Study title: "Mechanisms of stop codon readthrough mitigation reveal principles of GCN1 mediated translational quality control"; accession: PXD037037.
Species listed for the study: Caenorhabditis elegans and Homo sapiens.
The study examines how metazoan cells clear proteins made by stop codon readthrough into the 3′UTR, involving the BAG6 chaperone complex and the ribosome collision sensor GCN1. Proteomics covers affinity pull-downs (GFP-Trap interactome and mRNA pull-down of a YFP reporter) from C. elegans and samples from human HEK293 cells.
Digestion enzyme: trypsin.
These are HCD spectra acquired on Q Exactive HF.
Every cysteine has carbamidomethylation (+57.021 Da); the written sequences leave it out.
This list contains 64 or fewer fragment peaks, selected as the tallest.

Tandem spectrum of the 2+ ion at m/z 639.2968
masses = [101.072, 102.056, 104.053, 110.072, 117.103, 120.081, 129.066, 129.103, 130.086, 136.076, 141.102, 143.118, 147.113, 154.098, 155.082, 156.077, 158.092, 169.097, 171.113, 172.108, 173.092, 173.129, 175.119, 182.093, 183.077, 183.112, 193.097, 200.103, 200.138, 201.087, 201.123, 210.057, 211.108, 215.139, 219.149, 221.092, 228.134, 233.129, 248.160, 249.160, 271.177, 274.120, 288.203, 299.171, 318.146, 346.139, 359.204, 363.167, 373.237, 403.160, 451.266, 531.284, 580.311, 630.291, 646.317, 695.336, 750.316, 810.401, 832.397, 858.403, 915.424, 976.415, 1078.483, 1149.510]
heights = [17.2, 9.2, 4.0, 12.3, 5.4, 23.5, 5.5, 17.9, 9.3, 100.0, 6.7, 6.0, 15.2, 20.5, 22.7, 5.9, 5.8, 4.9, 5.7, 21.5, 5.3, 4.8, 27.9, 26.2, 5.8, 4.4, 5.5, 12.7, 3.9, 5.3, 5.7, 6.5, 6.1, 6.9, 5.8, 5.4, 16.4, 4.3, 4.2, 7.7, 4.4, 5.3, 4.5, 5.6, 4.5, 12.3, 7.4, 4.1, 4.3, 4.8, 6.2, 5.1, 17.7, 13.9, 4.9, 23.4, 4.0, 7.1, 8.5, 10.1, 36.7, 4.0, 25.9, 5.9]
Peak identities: [(175.119, "y1"), (288.203, "y2"), (451.266, "y3"), (580.311, "y4"), (695.336, "y5"), (858.403, "y6"), (915.424, "y7"), (1078.483, "y8"), (200.103, "b2"), (363.167, "b3"), (158.092, "y1-NH3"), (271.177, "y2-NH3"), (182.093, "b2-H2O"), (183.077, "b2-NH3"), (346.139, "b3-NH3"), (403.160, "b4-NH3"), (101.072, "a1"), (172.108, "a2"), (630.291, "precursor-H2O++"), (193.097, "int YG-CO"), (221.092, "int YG"), (102.056, "E immonium"), (136.076, "Y immonium")]
Match: QAYGYDEYLR
ID confidence: very strong
Next best: none
Modified residues: none; Chemical formula: C58H80N14O19; Precursor error: +5.2 ppm; Explained intensity: 56%; Cleavages seen: 8 of 9; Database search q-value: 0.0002; Species: Caenorhabditis elegans